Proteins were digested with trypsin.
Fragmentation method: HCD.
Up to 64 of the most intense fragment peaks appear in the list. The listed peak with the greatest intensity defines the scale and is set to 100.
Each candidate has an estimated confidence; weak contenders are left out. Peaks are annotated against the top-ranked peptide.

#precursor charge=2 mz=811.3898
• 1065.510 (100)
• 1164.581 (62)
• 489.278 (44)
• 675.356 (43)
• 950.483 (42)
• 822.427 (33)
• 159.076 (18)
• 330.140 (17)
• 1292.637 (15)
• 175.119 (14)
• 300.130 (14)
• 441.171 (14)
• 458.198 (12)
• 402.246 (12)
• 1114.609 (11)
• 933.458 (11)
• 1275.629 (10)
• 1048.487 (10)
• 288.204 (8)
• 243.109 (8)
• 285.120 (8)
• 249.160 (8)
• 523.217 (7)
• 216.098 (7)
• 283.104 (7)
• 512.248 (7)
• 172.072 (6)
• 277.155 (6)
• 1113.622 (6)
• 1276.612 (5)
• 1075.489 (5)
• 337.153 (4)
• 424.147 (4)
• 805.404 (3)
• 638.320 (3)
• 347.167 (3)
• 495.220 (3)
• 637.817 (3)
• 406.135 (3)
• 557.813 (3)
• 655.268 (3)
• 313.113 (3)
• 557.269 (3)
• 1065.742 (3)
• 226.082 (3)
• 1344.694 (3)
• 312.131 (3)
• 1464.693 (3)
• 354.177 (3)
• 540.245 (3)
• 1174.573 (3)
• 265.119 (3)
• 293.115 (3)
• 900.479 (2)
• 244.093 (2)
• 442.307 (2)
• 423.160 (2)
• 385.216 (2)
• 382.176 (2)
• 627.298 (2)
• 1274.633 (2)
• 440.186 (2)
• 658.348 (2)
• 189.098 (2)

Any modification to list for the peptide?
Modifications to report: none.

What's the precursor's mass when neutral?
It is 1620.765 Da, since (m/z − 1.00728) × 2 gives that value.

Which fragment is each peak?
m/z 159.076: b2
m/z 172.072: internal GN
m/z 175.119: y1
m/z 216.098: b3
m/z 243.109: internal NQ
m/z 244.093: internal DQ
m/z 288.204: y2
m/z 300.130: internal GNQ
m/z 312.131: b4-H2O
m/z 313.113: b4-NH3
m/z 330.140: b4
m/z 385.216: y3-NH3
m/z 402.246: y3
m/z 440.186: b5-H2O
m/z 441.171: b5-NH3
m/z 458.198: b5
m/z 489.278: y4
m/z 540.245: b6-NH3
m/z 557.269: b6
m/z 637.817: y10-H2O 2+
m/z 638.320: y10-H2O 2+ iso1
m/z 655.268: b7-NH3
m/z 675.356: y5
m/z 805.404: y6-NH3
m/z 822.427: y6
m/z 933.458: y7-NH3
m/z 950.483: y7
m/z 1048.487: y8-NH3
m/z 1065.510: y8
m/z 1164.581: y9
m/z 1274.633: y10-H2O
m/z 1292.637: y10

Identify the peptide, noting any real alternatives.
SAGNQVDQFWSNIR
Conf.: secure, 99%

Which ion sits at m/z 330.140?
The ion at m/z 330.140 is b4, corresponding to the first 4 residues (SAGN), charge 1+.

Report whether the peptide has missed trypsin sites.
None present.